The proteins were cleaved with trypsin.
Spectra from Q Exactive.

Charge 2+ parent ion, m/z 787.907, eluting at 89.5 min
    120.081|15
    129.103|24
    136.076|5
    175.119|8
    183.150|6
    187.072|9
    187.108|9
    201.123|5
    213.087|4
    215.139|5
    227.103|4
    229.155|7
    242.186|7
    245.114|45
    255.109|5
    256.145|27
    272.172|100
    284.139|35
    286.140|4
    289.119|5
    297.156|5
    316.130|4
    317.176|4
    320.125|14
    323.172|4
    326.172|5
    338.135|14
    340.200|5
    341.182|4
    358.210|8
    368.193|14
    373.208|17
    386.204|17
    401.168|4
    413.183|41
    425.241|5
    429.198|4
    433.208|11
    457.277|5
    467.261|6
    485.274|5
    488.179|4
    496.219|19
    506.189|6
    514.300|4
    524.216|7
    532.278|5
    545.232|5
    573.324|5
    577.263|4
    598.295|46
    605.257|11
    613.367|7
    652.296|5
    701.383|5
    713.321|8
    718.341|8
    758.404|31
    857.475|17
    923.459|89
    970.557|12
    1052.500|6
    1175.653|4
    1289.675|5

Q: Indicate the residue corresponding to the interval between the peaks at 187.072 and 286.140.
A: The difference is 99.068, which corresponds to valine (V), residue mass 99.068.

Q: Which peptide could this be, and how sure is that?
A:
#1 ADVDGFLVGGASLKPE, 0.99

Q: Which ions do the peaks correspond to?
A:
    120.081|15 Imm-F
    129.103|24 none
    136.076|5 none
    175.119|8 none
    183.150|6 none
    187.072|9 b2
    187.108|9 none
    201.123|5 none
    213.087|4 none
    215.139|5 none
    227.103|4 y2-H2O
    229.155|7 none
    242.186|7 none
    245.114|45 y2
    255.109|5 none
    256.145|27 none
    272.172|100 none
    284.139|35 none
    286.140|4 b3
    289.119|5 none
    297.156|5 none
    316.130|4 none
    317.176|4 none
    320.125|14 DGF internal
    323.172|4 none
    326.172|5 none
    338.135|14 none
    340.200|5 none
    341.182|4 none
    358.210|8 none
    368.193|14 none
    373.208|17 y3
    386.204|17 none
    401.168|4 b4
    413.183|41 none
    425.241|5 none
    429.198|4 none
    433.208|11 DGFL internal
    457.277|5 none
    467.261|6 none
    485.274|5 none
    488.179|4 none
    496.219|19 none
    506.189|6 none
    514.300|4 none
    524.216|7 none
    532.278|5 none
    545.232|5 none
    573.324|5 y5
    577.263|4 a6
    598.295|46 none
    605.257|11 b6
    613.367|7 none
    652.296|5 none
    701.383|5 y7
    713.321|8 none
    718.341|8 b7
    758.404|31 y8
    857.475|17 y9
    923.459|89 none
    970.557|12 y10
    1052.500|6 none
    1175.653|4 none
    1289.675|5 y13